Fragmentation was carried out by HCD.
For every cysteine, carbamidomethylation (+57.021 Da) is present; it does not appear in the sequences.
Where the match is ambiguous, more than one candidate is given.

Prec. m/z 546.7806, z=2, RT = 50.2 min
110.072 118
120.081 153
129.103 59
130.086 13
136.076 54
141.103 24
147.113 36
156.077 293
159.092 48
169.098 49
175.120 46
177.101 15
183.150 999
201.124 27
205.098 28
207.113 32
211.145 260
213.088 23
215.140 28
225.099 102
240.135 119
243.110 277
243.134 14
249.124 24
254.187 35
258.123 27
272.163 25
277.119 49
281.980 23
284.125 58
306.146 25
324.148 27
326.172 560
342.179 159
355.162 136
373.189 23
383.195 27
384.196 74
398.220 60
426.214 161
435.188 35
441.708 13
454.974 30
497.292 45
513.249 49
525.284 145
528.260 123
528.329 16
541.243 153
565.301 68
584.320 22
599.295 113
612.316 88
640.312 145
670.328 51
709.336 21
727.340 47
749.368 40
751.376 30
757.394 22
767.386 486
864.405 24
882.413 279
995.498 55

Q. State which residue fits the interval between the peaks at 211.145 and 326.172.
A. The two peaks differ by 115.027; this matches aspartate (D), residue mass 115.027.

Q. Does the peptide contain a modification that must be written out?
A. No, there is none to report.

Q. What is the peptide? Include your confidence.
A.
1. PIDPAAWVSH	very high

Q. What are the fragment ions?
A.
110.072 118 immonium H
120.081 153 n/a
129.103 59 n/a
130.086 13 n/a
136.076 54 n/a
141.103 24 PA-CO internal
147.113 36 n/a
156.077 293 y1
159.092 48 immonium W
169.098 49 PA internal
175.120 46 n/a
177.101 15 n/a
183.150 999 a2
201.124 27 n/a
205.098 28 n/a
207.113 32 n/a
211.145 260 b2
213.088 23 DP internal
215.140 28 n/a
225.099 102 y2-H2O
240.135 119 PAA internal
243.110 277 y2
243.134 14 n/a
249.124 24 n/a
254.187 35 n/a
258.123 27 AW internal
272.163 25 n/a
277.119 49 n/a
281.980 23 n/a
284.125 58 DPA internal
306.146 25 n/a
324.148 27 n/a
326.172 560 b3
342.179 159 y3
355.162 136 DPAA internal
373.189 23 WVS internal
383.195 27 n/a
384.196 74 y7(2+)
398.220 60 n/a
426.214 161 PAAW internal
435.188 35 n/a
441.708 13 y8(2+)
454.974 30 n/a
497.292 45 n/a
513.249 49 n/a
525.284 145 PAAWV internal
528.260 123 y4
528.329 16 n/a
541.243 153 n/a
565.301 68 b6
584.320 22 n/a
599.295 113 y5
612.316 88 PAAWVS internal
640.312 145 n/a
670.328 51 y6
709.336 21 n/a
727.340 47 n/a
749.368 40 y7-H2O
751.376 30 b7
757.394 22 n/a
767.386 486 y7
864.405 24 y8-H2O
882.413 279 y8
995.498 55 y9